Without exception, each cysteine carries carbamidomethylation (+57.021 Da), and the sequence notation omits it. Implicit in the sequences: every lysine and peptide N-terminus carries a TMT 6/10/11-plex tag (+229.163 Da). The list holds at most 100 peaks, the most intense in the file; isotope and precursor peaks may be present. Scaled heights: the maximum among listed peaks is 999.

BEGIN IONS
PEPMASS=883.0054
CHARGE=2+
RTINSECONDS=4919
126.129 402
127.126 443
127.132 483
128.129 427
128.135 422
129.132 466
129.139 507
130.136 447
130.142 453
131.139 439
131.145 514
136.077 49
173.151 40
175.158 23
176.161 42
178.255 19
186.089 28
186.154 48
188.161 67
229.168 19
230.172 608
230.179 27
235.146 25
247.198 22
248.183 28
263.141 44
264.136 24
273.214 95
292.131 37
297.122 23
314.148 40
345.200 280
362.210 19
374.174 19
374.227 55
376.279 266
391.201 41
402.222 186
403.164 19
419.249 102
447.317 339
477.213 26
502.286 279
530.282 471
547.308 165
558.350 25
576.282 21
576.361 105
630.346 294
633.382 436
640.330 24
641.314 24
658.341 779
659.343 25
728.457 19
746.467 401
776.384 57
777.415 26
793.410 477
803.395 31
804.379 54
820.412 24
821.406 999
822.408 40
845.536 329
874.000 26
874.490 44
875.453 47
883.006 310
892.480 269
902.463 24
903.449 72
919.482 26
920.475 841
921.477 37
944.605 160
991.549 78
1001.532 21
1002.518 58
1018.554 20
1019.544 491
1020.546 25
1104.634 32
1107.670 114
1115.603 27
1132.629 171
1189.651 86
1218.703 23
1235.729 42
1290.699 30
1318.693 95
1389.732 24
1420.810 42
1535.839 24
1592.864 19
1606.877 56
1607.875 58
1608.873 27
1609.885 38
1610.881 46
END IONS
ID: DGQQYVVLGEAK
Est. probability: 99%
Monoisotopic mass: 1763.9823 Da | Precursor error: +7.9 ppm | Share of listed intensity explained: 92% | Cleavages seen: 11 of 11 | Source protein: ATP-dependent zinc metalloprotease FtsH (ftsH, B8FZD0) | Position in protein: 68-79 | Order not fixed by the main ion series: none
Peak labels: reporter = 126.129, reporter = 127.126, reporter = 127.132, reporter = 128.129, reporter = 128.135, reporter = 129.132, reporter = 129.139, reporter = 130.136, reporter = 130.142, reporter = 131.139, reporter = 131.145, immonium Y = 136.077, int. GQ = 186.089, intact tag = 230.172, int. YV-CO = 235.146, int. YV = 263.141, int. QY-CO = 264.136, int. QY = 292.131, int. GQQ = 314.148, b1 = 345.200, int. YVV = 362.210, a2 = 374.227, y1 = 376.279, int. QYV = 391.201, b2 = 402.222, y2 = 447.317, int. GQQY = 477.213, a3 = 502.286, b3 = 530.282, y3-H2O = 558.350, y3 = 576.361, a4 = 630.346, y4 = 633.382, b4-H2O = 640.330, b4-NH3 = 641.314, b4 = 658.341, b4 iso1 = 659.343, y5-H2O = 728.457, y5 = 746.467, a5 = 793.410, b5-H2O = 803.395, b5-NH3 = 804.379, b5 = 821.406, b5 iso1 = 822.408, y6 = 845.536, prec-H2O++ = 874.000, prec-NH3++ = 874.490, prec++ = 883.006, a6 = 892.480, b6-H2O = 902.463, b6-NH3 = 903.449, b6 = 920.475, b6 iso1 = 921.477, y7 = 944.605, a7 = 991.549, b7-H2O = 1001.532, b7-NH3 = 1002.518, b7 = 1019.544, b7 iso1 = 1020.546, a8 = 1104.634, y8 = 1107.670, b8-NH3 = 1115.603, b8 = 1132.629, b9 = 1189.651, y9-NH3 = 1218.703, y9 = 1235.729, a10 = 1290.699, b10 = 1318.693, b11 = 1389.732, y11 = 1420.810

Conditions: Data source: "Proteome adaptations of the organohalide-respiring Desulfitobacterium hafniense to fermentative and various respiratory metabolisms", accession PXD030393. Material from Desulfitobacterium hafniense DCB-2 was analysed. Recorded for this sample: strain: DCB-2; material: cells; extract: OFF-Gel peptide fraction; fraction: 01. Digest: trypsin. Data were collected with HCD fragmentation on Orbitrap Fusion Lumos.